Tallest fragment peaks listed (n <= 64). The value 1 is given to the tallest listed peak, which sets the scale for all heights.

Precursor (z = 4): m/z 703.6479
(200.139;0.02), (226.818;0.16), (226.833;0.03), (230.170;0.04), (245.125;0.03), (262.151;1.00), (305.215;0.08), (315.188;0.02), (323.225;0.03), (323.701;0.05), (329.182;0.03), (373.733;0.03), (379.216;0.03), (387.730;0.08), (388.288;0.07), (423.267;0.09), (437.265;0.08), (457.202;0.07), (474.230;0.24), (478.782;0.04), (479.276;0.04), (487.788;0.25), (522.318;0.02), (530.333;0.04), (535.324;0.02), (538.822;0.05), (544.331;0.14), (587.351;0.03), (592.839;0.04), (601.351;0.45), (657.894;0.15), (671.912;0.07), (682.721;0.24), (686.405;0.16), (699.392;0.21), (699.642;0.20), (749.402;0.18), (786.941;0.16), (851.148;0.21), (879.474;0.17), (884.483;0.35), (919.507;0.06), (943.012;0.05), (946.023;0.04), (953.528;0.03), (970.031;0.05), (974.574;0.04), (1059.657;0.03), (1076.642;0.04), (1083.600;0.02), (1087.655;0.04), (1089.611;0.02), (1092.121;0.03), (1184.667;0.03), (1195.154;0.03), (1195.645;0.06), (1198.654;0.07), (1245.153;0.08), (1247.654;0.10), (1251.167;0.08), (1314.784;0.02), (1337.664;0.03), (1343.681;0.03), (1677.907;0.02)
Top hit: (tmtpro)-RGQQVTLNLGSNYGLK(tmtpro)PDSR (firm)
Monoisotopic mass: 2810.5648 Da; Error: -0.8 ppm; Matched intensity: 65%; Backbone bonds with an ion: 13 of 19; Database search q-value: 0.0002; From protein: Outer membrane protein beta-barrel domain-containing protein (Bd0100, Q6MRI0); Protein positions: 179-198; Taxon: Bdellovibrio bacteriovorus
Ions assigned: 262.151 (y2), 601.351 (b8++), 487.788 (b6++), 474.230 (y4), 699.392 (prec-NH3++++), 699.642 (prec-NH3++++ isotope), 749.402 (y11++), 686.405 (b10++), 786.941 (b12++), 657.894 (b9++), 544.331 (b7++), 437.265 (b5++), 387.730 (b4++), 305.215 (whole tag), 457.202 (y4-NH3), 919.507 (y14++), 538.822 (y7++), 970.031 (y15++), 323.701 (b3++), 592.839 (b8-NH3++), 1087.655 (b7), 974.574 (b6), 478.782 (b6-H2O++), 1076.642 (y7), 479.276 (b6-NH3++), 953.528 (b15++), 379.216 (b4-NH3++), 1059.657 (a7), 245.125 (y2-NH3), 329.182 (int(QVT)), 1184.667 (b8-NH3), 315.188 (b3-NH3++), 535.324 (b7-H2O++), 1314.784 (b9), 1083.600 (y17++)

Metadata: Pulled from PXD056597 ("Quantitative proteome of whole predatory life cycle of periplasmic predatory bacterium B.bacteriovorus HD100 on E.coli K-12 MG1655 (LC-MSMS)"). The specimen is from Bdellovibrio bacteriovorus HD100. Conditions of this sample: strain: HD100 and K-12 MG1655; material: cell pellet; genotype: wild type; medium: Ca/HEPES buffer. Digestion protease: trypsin. Acquisition was done on Orbitrap Fusion Lumos.